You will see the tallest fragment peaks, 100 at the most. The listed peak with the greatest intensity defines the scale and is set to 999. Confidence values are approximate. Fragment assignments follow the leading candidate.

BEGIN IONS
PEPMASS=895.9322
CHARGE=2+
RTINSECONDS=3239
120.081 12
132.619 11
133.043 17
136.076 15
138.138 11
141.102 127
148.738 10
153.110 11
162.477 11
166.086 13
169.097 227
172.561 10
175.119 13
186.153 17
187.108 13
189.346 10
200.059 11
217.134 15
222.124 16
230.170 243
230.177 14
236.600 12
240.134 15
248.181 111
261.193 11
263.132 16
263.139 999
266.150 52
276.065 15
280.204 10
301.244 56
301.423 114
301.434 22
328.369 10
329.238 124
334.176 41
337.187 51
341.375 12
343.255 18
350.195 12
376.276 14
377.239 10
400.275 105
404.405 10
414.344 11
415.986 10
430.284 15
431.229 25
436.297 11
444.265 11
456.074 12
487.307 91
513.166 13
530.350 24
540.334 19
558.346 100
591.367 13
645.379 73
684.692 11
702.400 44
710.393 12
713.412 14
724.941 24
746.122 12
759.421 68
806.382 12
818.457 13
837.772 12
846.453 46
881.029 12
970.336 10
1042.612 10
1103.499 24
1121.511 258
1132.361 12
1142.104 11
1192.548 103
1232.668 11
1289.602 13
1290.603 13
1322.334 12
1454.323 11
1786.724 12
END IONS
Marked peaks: 263.139 y(2) | 1121.511 b(10) | 230.170 cleaved tag | 169.097 internal-AP | 141.102 internal-AP-CO | 329.238 b(1) | 400.275 b(2) | 1192.548 b(11) | 558.346 b(4) | 487.307 b(3) | 645.379 b(5) | 759.421 b(7) | 301.244 a(1) | 266.150 internal-PAP | 337.187 internal-APAP | 846.453 b(8) | 702.400 b(6) | 334.176 y(3) | 431.229 y(4) | 1103.499 b(10)-H2O | 530.350 a(4) | 540.334 b(4)-H2O | 133.043 Imm-C(cam) | 240.134 internal-APA | 276.065 internal-C[Carbamidomethyl]D | 818.457 a(8) | 1290.603 b(12)+i | 166.086 y(1) | 1289.602 b(12) | 120.081 Imm-F
Suggested sequence: [TMT6plex]-VASASGGSC[Carbamidomethyl]DAPAPAPF (firm, 99%)
Modified residues: a TMT 6/10/11-plex tag on the N-terminus and carbamidomethylation on C9; Chemical formula: C74[13C]4H120N19[15N]O26S; Explained intensity: 78%; Species: Mus musculus; Precursor neutral mass: 1789.850 Da; Peptide ends: one end was not made by the enzyme; Residues whose order the peaks leave open: C9-D10

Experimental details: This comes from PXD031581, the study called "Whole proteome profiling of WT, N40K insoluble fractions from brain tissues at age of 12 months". In terms of species, the sample is from Mus musculus. Conditions of this sample: run type: fraction series; material: hippocampus; time: 12 months of age; extract: RIPA-insoluble fraction (8 M urea, 2% SDS); tmt mix: wild type and N40K transgenic; fraction: 35. The digest was prepared with trypsin. MS2 spectra: HCD, acquired on Q Exactive HF.